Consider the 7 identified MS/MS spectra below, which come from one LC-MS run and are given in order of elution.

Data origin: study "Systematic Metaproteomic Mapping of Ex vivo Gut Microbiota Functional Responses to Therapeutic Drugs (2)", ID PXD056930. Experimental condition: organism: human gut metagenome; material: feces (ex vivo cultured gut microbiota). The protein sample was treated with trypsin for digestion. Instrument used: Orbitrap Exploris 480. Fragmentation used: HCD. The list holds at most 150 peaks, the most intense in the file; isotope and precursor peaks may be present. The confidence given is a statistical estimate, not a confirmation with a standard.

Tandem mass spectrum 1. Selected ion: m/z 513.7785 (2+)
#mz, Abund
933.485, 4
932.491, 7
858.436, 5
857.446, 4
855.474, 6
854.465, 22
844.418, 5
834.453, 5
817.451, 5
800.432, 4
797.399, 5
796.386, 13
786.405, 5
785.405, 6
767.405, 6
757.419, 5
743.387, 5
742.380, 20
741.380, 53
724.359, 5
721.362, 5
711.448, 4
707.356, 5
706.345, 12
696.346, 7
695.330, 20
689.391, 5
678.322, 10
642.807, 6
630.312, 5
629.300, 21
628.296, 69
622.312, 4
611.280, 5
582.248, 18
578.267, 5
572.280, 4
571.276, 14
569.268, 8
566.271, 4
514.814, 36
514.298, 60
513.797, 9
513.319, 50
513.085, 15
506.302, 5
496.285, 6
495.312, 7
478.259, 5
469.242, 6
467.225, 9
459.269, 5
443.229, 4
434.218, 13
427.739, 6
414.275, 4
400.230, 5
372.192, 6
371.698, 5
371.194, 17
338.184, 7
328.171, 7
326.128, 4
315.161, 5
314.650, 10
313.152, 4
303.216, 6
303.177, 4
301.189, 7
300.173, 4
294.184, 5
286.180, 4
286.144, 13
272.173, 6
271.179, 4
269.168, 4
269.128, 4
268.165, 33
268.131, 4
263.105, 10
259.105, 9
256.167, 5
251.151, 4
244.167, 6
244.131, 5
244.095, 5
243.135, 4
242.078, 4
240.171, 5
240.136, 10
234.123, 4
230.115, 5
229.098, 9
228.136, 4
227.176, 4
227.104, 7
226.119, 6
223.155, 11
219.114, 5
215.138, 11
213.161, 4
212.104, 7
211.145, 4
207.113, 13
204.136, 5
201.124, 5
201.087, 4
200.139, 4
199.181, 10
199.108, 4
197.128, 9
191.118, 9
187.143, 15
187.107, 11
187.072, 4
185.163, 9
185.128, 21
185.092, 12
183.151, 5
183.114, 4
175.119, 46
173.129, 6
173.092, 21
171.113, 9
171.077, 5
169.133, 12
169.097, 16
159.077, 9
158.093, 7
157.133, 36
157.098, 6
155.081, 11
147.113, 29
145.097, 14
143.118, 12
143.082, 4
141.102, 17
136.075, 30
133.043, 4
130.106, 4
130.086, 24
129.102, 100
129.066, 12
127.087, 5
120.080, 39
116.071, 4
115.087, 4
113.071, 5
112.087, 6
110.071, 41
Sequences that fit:
  ATILGHMQR: high, 99%
Modifications: none
Theoretical neutral mass: 1025.5440 Da
Identified fragments: 175.119 -> y1+ | 303.177 -> y2+ | 434.218 -> y3+ | 571.276 -> y4+ | 286.144 -> y4++ | 628.296 -> y5+ | 314.650 -> y5++ | 741.380 -> y6+ | 371.194 -> y6++ | 854.465 -> y7+ | 427.739 -> y7++ | 478.259 -> y8++ | 173.092 -> b2+ | 286.180 -> b3+ | 158.093 -> y1-NH3+ | 724.359 -> y6-NH3+ | 155.081 -> b2-H2O+ | 268.165 -> b3-H2O+ | 145.097 -> a2+ | 326.128 -> internal GHM | 110.071 -> H immonium | 112.087 -> R-NH3 immonium | 269.168 -> b3-H2O+ isotope | 371.698 -> y6++ isotope | 572.280 -> y4+ isotope | 629.300 -> y5+ isotope | 742.380 -> y6+ isotope | 743.387 -> y6+ 2nd isotope | 855.474 -> y7+ isotope

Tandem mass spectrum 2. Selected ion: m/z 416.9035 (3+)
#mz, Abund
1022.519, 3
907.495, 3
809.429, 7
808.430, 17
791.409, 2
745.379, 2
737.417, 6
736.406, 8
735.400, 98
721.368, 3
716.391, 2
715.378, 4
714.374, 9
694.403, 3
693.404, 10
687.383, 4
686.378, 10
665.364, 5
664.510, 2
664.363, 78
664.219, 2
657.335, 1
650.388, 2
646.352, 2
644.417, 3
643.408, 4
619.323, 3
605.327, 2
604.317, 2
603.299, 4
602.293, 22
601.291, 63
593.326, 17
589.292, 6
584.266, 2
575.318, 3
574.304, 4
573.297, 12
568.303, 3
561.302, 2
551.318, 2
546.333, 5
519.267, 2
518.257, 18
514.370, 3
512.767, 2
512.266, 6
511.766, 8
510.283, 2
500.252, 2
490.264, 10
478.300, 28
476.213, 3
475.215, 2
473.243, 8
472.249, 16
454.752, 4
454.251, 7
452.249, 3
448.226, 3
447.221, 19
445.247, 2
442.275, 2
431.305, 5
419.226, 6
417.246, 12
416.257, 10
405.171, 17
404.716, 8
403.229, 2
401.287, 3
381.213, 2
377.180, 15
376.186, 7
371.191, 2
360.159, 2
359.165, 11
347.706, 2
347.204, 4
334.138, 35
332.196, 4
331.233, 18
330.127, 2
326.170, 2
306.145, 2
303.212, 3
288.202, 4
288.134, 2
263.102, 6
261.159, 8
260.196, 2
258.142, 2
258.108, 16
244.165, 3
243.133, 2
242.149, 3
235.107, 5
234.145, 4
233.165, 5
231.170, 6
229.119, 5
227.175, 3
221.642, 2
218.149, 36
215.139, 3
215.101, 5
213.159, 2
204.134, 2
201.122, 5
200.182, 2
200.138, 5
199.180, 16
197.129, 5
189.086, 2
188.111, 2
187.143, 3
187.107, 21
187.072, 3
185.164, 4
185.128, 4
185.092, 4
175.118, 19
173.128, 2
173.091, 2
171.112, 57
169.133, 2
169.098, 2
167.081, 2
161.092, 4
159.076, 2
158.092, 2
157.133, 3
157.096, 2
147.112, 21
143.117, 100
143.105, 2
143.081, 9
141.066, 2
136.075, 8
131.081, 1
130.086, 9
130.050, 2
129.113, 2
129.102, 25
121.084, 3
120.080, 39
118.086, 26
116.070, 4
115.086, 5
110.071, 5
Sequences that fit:
  LLDVDFDKKR: fairly high, 90%
Modifications: none
Theoretical neutral mass: 1247.6874 Da
Identified fragments: 175.118 -> y1+ | 303.212 -> y2+ | 431.305 -> y3+ | 546.333 -> y4+ | 693.404 -> y5+ | 347.204 -> y5++ | 808.430 -> y6+ | 404.716 -> y6++ | 907.495 -> y7+ | 454.251 -> y7++ | 1022.519 -> y8+ | 511.766 -> y8++ | 568.303 -> y9++ | 227.175 -> b2+ | 158.092 -> y1-NH3+ | 791.409 -> y6-NH3+ | 445.247 -> y7-H2O++ | 199.180 -> a2+ | 120.080 -> F immonium | 129.113 -> R immonium | 121.084 -> F immonium isotope | 200.182 -> a2+ isotope | 347.706 -> y5++ isotope | 454.752 -> y7++ isotope | 512.266 -> y8++ isotope | 512.767 -> y8++ 2nd isotope | 694.403 -> y5+ isotope | 809.429 -> y6+ isotope

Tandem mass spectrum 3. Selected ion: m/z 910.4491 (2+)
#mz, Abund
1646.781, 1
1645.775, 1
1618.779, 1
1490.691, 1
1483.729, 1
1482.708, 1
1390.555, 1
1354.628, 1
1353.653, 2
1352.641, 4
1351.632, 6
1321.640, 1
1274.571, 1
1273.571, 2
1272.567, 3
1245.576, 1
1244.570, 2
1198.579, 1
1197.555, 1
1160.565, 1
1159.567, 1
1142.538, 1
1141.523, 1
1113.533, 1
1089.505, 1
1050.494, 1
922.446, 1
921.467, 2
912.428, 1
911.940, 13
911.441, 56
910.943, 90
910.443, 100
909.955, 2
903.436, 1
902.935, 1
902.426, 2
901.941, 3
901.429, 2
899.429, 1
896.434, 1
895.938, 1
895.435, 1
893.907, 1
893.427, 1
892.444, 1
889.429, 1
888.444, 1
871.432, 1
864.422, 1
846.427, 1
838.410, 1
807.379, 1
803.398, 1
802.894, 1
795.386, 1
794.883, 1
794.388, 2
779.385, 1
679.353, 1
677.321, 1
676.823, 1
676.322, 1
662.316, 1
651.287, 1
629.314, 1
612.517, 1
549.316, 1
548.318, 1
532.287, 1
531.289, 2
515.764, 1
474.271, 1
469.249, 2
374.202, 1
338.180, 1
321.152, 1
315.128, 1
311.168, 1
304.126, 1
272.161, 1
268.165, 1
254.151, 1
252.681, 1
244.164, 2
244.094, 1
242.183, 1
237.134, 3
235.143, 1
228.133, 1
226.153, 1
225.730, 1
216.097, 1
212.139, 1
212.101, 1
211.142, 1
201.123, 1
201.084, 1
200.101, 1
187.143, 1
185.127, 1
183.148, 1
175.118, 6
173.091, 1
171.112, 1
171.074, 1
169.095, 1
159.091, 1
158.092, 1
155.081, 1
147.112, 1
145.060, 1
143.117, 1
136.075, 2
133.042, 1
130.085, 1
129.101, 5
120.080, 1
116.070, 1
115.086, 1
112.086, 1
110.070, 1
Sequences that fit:
  SGAPRPGFEGGQMPLYR: high, 99%
Modifications: none
Theoretical neutral mass: 1818.8835 Da
Identified fragments: 175.118 -> y1+ | 338.180 -> y2+ | 548.318 -> y4+ | 679.353 -> y5+ | 864.422 -> y7+ | 921.467 -> y8+ | 1050.494 -> y9+ | 1197.555 -> y10+ | 1351.632 -> y12+ | 676.322 -> y12++ | 802.894 -> y14++ | 838.410 -> y15++ | 145.060 -> b2+ | 216.097 -> b3+ | 469.249 -> b5+ | 899.429 -> b9+ | 1141.523 -> b12+ | 1272.567 -> b13+ | 1482.708 -> b15+ | 1645.775 -> b16+ | 158.092 -> y1-NH3+ | 321.152 -> y2-NH3+ | 531.289 -> y4-NH3+ | 1490.691 -> y13-NH3+ | 794.388 -> y14-NH3++ | 871.432 -> a9+ | 1113.533 -> a12+ | 1244.570 -> a13+ | 901.429 -> precursor-H2O++ | 901.941 -> precursor-NH3++ | 910.443 -> precursor++ | 155.081 -> internal PG | 169.095 -> internal AP | 183.148 -> internal PL-CO | 211.142 -> internal PL | 374.202 -> internal PLY | 112.086 -> R-NH3 immonium | 120.080 -> F immonium | 136.075 -> Y immonium | 532.287 -> y4-NH3+ isotope | 549.316 -> y4+ isotope | 676.823 -> y12++ isotope | 677.321 -> y12++ 2nd isotope | 794.883 -> y14-NH3++ isotope | 795.386 -> y14-NH3++ 2nd isotope | 803.398 -> y14++ isotope | 910.943 -> precursor++ isotope | 911.441 -> precursor++ 2nd isotope | 911.940 -> precursor++ 3rd isotope | 1245.576 -> a13+ isotope | 1273.571 -> b13+ isotope | 1274.571 -> b13+ 2nd isotope | 1352.641 -> y12+ isotope | 1353.653 -> y12+ 2nd isotope | 1646.781 -> b16+ isotope

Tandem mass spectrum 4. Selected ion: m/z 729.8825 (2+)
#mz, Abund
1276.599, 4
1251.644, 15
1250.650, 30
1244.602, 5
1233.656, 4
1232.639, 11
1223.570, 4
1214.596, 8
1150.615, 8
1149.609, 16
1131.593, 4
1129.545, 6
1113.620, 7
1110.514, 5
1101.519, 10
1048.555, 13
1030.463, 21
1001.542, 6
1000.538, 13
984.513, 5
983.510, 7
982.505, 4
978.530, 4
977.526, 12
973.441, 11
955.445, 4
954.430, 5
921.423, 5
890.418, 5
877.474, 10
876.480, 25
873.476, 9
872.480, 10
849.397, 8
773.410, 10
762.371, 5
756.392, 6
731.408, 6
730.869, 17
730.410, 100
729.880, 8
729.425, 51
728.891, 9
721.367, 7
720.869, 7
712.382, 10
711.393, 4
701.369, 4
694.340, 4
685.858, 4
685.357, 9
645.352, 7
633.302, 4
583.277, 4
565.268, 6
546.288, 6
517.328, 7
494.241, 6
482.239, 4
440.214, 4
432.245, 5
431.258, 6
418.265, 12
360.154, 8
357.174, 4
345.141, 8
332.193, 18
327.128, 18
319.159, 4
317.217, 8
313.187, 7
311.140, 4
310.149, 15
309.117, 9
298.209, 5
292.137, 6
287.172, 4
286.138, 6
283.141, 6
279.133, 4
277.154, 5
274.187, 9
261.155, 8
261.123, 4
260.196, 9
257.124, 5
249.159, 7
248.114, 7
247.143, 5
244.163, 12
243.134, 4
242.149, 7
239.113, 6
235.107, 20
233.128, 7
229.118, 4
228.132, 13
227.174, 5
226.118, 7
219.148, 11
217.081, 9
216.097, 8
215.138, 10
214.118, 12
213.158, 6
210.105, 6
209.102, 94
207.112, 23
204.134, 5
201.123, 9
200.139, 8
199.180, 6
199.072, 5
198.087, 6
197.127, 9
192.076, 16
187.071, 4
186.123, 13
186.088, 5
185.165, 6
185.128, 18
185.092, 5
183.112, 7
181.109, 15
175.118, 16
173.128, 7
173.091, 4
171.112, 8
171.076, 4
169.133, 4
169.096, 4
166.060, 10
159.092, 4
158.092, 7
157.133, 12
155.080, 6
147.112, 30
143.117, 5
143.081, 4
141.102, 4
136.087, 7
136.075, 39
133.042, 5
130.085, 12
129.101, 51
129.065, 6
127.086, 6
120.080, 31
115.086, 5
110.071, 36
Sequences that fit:
  AHTTATPFDVTGLK: high, 99%
Modifications: none
Theoretical neutral mass: 1457.7514 Da
Identified fragments: 147.112 -> y1+ | 260.196 -> y2+ | 317.217 -> y3+ | 418.265 -> y4+ | 517.328 -> y5+ | 876.480 -> y8+ | 977.526 -> y9+ | 1048.555 -> y10+ | 1149.609 -> y11+ | 1250.650 -> y12+ | 209.102 -> b2+ | 310.149 -> b3+ | 482.239 -> b5+ | 583.277 -> b6+ | 129.101 -> y1-H2O+ | 130.085 -> y1-NH3+ | 1131.593 -> y11-H2O+ | 1232.639 -> y12-H2O+ | 685.357 -> y13-H2O++ | 292.137 -> b3-H2O+ | 565.268 -> b6-H2O+ | 181.109 -> a2+ | 720.869 -> precursor-H2O++ | 721.367 -> precursor-NH3++ | 729.880 -> precursor++ | 360.154 -> internal PFD | 110.071 -> H immonium | 120.080 -> F immonium | 210.105 -> b2+ isotope | 685.858 -> y13-H2O++ isotope | 978.530 -> y9+ isotope | 1150.615 -> y11+ isotope | 1251.644 -> y12+ isotope

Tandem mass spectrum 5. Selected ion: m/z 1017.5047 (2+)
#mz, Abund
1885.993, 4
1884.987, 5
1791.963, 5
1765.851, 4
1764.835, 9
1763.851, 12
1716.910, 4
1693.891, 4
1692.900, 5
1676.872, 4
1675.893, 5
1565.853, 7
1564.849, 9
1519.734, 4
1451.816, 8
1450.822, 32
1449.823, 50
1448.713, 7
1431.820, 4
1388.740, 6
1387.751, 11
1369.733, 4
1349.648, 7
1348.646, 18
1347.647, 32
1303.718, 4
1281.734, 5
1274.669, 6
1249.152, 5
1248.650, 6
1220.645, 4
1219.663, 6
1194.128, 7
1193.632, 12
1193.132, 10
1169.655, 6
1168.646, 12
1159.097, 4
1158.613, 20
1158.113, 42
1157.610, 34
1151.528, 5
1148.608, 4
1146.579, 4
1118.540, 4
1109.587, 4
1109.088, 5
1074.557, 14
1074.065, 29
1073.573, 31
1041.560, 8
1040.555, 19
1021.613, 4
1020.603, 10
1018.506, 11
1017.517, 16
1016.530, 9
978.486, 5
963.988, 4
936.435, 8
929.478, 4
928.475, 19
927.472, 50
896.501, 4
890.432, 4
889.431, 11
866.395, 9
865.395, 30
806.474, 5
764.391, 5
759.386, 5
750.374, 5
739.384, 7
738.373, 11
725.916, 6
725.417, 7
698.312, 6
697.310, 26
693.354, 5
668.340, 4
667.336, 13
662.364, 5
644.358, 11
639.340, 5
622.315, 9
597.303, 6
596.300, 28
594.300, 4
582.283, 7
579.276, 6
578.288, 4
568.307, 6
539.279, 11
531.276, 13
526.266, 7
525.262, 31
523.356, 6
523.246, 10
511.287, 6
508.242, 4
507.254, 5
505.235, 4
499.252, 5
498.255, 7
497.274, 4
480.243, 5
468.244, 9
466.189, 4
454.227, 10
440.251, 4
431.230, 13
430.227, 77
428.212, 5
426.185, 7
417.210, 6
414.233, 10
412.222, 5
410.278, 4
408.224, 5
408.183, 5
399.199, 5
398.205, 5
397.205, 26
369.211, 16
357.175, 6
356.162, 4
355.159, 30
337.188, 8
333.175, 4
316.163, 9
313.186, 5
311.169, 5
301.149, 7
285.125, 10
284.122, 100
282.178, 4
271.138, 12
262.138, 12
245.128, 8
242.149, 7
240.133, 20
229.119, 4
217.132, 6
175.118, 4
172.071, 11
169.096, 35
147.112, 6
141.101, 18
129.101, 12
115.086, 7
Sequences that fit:
  NGVPFATPVFDGATEEQVR: fairly high, 90%
Modifications: none
Theoretical neutral mass: 2032.9854 Da
Identified fragments: 175.118 -> y1+ | 889.431 -> y8+ | 1151.528 -> y10+ | 1347.647 -> y12+ | 1519.734 -> y14+ | 1763.851 -> y16+ | 172.071 -> b2+ | 271.138 -> b3+ | 890.432 -> y8+ isotope | 1348.646 -> y12+ isotope | 1349.648 -> y12+ 2nd isotope
Another precursor seems to contribute: AAPADLQAPAPAADVQDPALKLPADLTPADK/3 at m/z 1017.87, with 147.112 -> y1+ | 240.133 -> b3+ | 262.138 -> y2+ | 311.169 -> b4+ | 333.175 -> y3+ | 430.227 -> y4+ | 531.276 -> y5+ | 539.279 -> b6+ | 644.358 -> y6+ | 667.336 -> b7+ | 738.373 -> b8+ | 759.386 -> y7+ | 927.472 -> y9+ | 1040.555 -> y10+ | 1074.557 -> b12+ | 1168.646 -> y11+ | 1281.734 -> y12+ | 1449.823 -> y14+ | 1564.849 -> y15+ | 1692.900 -> y16+

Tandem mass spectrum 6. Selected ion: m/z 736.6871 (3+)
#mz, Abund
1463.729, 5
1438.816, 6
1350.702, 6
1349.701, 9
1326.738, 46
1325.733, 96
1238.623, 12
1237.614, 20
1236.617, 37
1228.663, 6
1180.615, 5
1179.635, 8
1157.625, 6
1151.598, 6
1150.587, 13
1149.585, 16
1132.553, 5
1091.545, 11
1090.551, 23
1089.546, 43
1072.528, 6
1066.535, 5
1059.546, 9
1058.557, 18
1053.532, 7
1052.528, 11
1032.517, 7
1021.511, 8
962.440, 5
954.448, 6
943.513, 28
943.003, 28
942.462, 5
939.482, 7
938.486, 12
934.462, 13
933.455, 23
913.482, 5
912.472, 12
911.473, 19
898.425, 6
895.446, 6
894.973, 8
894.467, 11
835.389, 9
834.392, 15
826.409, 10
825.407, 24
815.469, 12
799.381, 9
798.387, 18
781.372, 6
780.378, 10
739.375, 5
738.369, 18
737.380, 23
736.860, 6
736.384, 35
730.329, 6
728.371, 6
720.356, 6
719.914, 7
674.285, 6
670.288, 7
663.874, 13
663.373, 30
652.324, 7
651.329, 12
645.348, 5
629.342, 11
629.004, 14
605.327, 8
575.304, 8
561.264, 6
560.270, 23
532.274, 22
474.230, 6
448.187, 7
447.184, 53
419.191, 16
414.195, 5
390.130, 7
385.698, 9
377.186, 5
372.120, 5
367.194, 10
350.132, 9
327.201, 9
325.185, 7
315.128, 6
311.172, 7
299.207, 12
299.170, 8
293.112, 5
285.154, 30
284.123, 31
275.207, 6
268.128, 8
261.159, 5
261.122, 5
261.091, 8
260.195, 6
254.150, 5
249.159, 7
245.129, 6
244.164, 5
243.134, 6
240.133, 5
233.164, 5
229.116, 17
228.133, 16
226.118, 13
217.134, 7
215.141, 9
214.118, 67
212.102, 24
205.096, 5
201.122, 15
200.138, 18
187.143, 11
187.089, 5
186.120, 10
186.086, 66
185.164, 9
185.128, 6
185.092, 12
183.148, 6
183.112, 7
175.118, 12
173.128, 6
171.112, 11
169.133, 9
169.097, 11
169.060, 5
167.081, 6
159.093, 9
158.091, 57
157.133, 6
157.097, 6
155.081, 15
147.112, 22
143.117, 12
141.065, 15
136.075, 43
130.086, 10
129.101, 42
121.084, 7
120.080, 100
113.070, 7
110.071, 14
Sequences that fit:
  NAVEMEANLFGVVNDTNDKK: fairly high, 90%
Modifications: none
Theoretical neutral mass: 2207.0528 Da
Identified fragments: 147.112 -> y1+ | 275.207 -> y2+ | 605.327 -> y5+ | 720.356 -> y6+ | 834.392 -> y7+ | 933.455 -> y8+ | 1089.546 -> y10+ | 1236.617 -> y11+ | 1349.701 -> y12+ | 1463.729 -> y13+ | 186.086 -> b2+ | 285.154 -> b3+ | 414.195 -> b4+ | 674.285 -> b6+ | 129.101 -> y1-H2O+ | 130.086 -> y1-NH3+ | 1072.528 -> y10-NH3+ | 169.060 -> b2-NH3+ | 268.128 -> b3-NH3+ | 158.091 -> a2+ | 299.170 -> internal ANL | 315.128 -> internal EAN | 372.120 -> internal EME-H2O | 390.130 -> internal EME | 120.080 -> F immonium | 121.084 -> F immonium isotope | 159.093 -> a2+ isotope | 187.089 -> b2+ isotope | 835.389 -> y7+ isotope | 934.462 -> y8+ isotope | 1090.551 -> y10+ isotope | 1091.545 -> y10+ 2nd isotope | 1237.614 -> y11+ isotope | 1238.623 -> y11+ 2nd isotope | 1350.702 -> y12+ isotope

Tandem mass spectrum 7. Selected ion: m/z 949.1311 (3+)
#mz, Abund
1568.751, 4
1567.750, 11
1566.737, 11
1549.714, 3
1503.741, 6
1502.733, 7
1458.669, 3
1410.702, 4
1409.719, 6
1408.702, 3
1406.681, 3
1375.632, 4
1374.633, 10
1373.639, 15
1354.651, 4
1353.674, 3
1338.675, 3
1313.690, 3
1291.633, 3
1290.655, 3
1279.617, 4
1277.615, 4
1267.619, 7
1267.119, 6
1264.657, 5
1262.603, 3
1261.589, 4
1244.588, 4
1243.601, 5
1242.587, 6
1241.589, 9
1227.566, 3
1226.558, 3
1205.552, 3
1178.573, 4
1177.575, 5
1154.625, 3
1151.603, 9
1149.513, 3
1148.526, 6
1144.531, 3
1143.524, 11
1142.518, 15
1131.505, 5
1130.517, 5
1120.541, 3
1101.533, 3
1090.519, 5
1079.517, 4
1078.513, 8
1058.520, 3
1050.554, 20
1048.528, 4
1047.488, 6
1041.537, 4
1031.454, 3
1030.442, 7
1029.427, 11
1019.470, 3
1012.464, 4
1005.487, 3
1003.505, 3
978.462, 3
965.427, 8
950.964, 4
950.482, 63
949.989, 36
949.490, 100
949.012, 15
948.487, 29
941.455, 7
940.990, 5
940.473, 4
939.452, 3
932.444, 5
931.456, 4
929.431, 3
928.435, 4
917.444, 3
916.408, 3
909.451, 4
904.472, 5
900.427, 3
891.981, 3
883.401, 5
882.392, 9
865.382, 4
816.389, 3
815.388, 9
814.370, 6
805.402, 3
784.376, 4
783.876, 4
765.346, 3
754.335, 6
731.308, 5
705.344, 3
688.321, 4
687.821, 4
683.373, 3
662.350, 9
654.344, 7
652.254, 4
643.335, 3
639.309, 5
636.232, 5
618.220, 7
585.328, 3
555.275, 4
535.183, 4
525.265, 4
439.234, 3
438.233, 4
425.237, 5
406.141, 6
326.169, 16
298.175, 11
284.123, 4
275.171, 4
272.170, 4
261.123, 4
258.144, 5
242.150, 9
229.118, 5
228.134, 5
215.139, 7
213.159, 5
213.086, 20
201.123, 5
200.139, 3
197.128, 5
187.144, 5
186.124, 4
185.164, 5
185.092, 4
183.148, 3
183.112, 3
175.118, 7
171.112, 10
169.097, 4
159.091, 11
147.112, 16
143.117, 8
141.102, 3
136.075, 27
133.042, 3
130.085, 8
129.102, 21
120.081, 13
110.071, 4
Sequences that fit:
  LTTAANAGDYSTLPDIVLM(+15.99)QDNSYQK: fairly high, 90%
Modifications: oxidation on M19
Theoretical neutral mass: 2844.3488 Da
Identified fragments: 147.112 -> y1+ | 275.171 -> y2+ | 438.233 -> y3+ | 525.265 -> y4+ | 639.309 -> y5+ | 754.335 -> y6+ | 882.392 -> y7+ | 1029.427 -> y8+ | 1142.518 -> y9+ | 1241.589 -> y10+ | 1354.651 -> y11+ | 1566.737 -> y13+ | 783.876 -> y13++ | 215.139 -> b2+ | 643.335 -> b7+ | 815.388 -> b9+ | 1279.617 -> b13+ | 129.102 -> y1-H2O+ | 130.085 -> y1-NH3+ | 258.144 -> y2-NH3+ | 965.427 -> y8-CH4SO+ | 1078.513 -> y9-CH4SO+ | 1177.575 -> y10-CH4SO+ | 1549.714 -> y13-NH3+ | 197.128 -> b2-H2O+ | 298.175 -> b3-H2O+ | 555.275 -> b6-NH3+ | 1148.526 -> b12-H2O+ | 1149.513 -> b12-NH3+ | 187.144 -> a2+ | 326.169 -> internal LPD | 425.237 -> internal PDIV | 136.075 -> Y immonium | 784.376 -> y13++ isotope | 816.389 -> b9+ isotope | 883.401 -> y7+ isotope | 1079.517 -> y9-CH4SO+ isotope | 1143.524 -> y9+ isotope | 1144.531 -> y9+ 2nd isotope | 1178.573 -> y10-CH4SO+ isotope | 1242.587 -> y10+ isotope | 1243.601 -> y10+ 2nd isotope | 1567.750 -> y13+ isotope | 1568.751 -> y13+ 2nd isotope